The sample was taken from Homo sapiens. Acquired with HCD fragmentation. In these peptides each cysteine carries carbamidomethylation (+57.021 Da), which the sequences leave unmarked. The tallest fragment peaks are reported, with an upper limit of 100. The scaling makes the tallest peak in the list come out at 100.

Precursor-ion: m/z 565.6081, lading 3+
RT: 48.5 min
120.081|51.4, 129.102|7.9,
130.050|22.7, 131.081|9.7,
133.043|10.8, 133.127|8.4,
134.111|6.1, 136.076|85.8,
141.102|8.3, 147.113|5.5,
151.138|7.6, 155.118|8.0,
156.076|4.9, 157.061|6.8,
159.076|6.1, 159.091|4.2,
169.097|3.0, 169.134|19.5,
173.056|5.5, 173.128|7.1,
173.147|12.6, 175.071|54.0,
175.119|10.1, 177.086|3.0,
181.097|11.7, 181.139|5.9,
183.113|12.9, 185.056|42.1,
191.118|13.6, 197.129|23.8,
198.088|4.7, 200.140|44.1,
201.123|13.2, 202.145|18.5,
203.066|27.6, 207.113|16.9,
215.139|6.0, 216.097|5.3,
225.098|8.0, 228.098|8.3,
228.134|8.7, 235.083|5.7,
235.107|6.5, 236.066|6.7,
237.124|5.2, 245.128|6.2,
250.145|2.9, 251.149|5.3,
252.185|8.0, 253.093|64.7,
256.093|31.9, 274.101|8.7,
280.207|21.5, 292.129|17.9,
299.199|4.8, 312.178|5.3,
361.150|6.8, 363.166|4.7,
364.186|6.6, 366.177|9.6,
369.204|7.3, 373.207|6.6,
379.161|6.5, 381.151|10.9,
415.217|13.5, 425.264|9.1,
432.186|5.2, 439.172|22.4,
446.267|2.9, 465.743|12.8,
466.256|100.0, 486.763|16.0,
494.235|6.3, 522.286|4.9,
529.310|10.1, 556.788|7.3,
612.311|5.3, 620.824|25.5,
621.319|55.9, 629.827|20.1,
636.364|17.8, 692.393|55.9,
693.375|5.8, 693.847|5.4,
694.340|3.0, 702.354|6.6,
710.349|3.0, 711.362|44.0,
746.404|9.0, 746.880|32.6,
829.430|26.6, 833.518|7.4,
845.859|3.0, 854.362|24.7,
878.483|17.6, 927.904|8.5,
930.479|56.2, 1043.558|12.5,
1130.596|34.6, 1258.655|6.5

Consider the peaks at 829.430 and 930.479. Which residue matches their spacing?
That is a gap of 101.049, so it matches threonine (T) (residue mass 101.048).

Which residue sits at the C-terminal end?
It is alanine (A).

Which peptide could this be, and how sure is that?
DSAYQSITHYRPVSA (confident)

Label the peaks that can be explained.
136.076 (Y immonium); 159.076 (y(2)-H2O); 175.071 (a(2)); 177.086 (y(2)); 185.056 (b(2)-H2O); 203.066 (b(2)); 256.093 (b(3)-H2O); 274.101 (b(3)); 361.150 (int YQS-H2O); 363.166 (int AYQ); 373.207 (y(4)); 379.161 (int YQS); 415.217 (y(7)^2); 465.743 (y(8)^2); 522.286 (y(9)^2); 529.310 (y(5)); 556.788 (y(10)-H2O^2); 620.824 (y(11)-H2O^2); 621.319 (y(11)-NH3^2); 629.827 (y(11)^2); 702.354 (y(12)-H2O^2); 711.362 (y(12)^2); 746.880 (y(13)^2); 829.430 (y(7)); 930.479 (y(8)); 1043.558 (y(9)); 1130.596 (y(10)); 1258.655 (y(11))

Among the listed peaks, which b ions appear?
b2 and b3.

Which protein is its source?
Emerin (EMD, P50402), residues 158 to 172.

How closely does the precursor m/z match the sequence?
The error is -2.1 ppm, given a calculated m/z of 565.6093.

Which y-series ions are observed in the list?
y2, y4, y5, y7, y8, y9, y10, y11, y12 and y13.